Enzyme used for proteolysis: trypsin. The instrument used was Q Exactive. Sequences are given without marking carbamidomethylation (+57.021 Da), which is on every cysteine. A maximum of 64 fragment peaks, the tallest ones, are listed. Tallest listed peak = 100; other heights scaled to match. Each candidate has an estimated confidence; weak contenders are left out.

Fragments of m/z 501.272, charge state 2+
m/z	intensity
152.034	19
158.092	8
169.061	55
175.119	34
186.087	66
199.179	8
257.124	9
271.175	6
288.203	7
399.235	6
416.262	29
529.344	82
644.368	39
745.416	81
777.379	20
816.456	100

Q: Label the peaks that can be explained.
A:
y1 +R	175.119
y2 +I	288.203
y3 +Q	416.262
y4 +I	529.344
y5 +D	644.368
y6 +T	745.416
y7 +A	816.456
b2 +GQ	186.087
b3 +A	257.124
y2-NH3	271.175
y3-NH3	399.235
b2-NH3	169.061
a2	158.092

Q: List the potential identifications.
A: GQATDIQIR
Confidence: near certain

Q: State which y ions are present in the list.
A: y1, y2, y3, y4, y5, y6 and y7.

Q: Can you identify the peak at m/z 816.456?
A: The identity of the m/z 816.456 peak is y7: the last 7 residues (ATDIQIR), charge 1+.

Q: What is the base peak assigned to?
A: The annotation at m/z 816.456 is y7, which stands for the last 7 residues (ATDIQIR), charge 1+.